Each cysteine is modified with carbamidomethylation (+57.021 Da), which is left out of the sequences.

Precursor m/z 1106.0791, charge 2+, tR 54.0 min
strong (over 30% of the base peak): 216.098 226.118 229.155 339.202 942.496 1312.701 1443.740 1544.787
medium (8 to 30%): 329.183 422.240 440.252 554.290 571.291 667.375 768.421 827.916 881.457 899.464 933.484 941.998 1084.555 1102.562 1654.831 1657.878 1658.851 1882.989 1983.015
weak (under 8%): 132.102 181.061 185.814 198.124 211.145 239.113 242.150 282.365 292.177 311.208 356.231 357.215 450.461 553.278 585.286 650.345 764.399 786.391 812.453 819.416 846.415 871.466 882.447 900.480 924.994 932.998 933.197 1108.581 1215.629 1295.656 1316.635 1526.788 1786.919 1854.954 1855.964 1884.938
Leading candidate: SQLPQLTMPLPRYGSGQQPL (99%)
Chemical formula: C98H159N27O29S | Calculated monoisotopic mass: 2210.1518 Da | Mass error: -3.7 ppm | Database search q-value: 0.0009 | Source protein: Protein PRRC2B (PRRC2B, Q5JSZ5) | Residues: 2071-2090 | Measured neutral mass: 2210.144 Da
Annotation:
- 132.102: y1+
- 198.124: int. PQ-CO
- 211.145: y2-H2O+
- 216.098: b2+
- 226.118: int. PQ
- 229.155: y2+
- 242.150: int. QL
- 329.183: b3+
- 339.202: y3-H2O+
- 357.215: y3+
- 440.252: int. PQLT
- 554.290: b5+
- 571.291: int. PQLTM
- 650.345: b6-NH3+
- 667.375: b6+
- 768.421: b7+
- 871.466: a8+
- 881.457: b8-H2O+
- 882.447: b8-NH3+
- 899.464: b8+
- 932.998: y17-H2O++
- 933.484: y17-NH3++
- 941.998: y17++
- 942.496: y17++ 13C
- 1084.555: y10-H2O+
- 1102.562: y10+
- 1312.701: y12+
- 1443.740: y13+
- 1526.788: y14-H2O+
- 1544.787: y14+
- 1657.878: y15+
- 1854.954: b17+
- 1855.964: b17+ 13C
- 1882.989: y17+
- 1983.015: b18+

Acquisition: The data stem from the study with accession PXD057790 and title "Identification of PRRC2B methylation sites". Organism(s): Homo sapiens. The sample: strain: HEK 293T; extract: chymotrypsin digest. The enzyme used for digestion was chymotrypsin. Fragmentation was carried out by HCD, with Q Exactive as the instrument.